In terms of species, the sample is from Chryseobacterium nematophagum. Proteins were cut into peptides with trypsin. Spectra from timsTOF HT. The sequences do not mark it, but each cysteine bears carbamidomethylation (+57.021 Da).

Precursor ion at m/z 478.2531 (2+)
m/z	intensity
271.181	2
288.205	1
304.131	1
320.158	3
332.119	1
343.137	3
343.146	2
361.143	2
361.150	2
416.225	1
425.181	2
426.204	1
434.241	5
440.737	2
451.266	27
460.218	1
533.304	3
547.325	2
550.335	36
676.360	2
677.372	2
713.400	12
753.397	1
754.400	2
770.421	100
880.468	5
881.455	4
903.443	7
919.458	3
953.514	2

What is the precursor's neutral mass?
In daltons, 954.492, from (m/z − 1.00728) × 2.

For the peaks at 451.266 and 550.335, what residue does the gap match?
gap=99.069; residue=valine (V); residue mass=99.068

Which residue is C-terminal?
Residue: arginine (R).

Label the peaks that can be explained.
271.181 -> y2-17, 288.205 -> y2, 320.158 -> internal GYV, 426.204 -> internal YVY, 434.241 -> y3-17, 451.266 -> y3, 533.304 -> y4-17, 550.335 -> y4, 713.400 -> y5, 753.397 -> y6-17, 770.421 -> y6, 881.455 -> y7-17

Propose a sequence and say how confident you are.
GQGYVYLR - near certain, 99%

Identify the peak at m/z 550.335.
Peak at m/z 550.335, assigned y4: the last 4 residues (VYLR), charge 1+.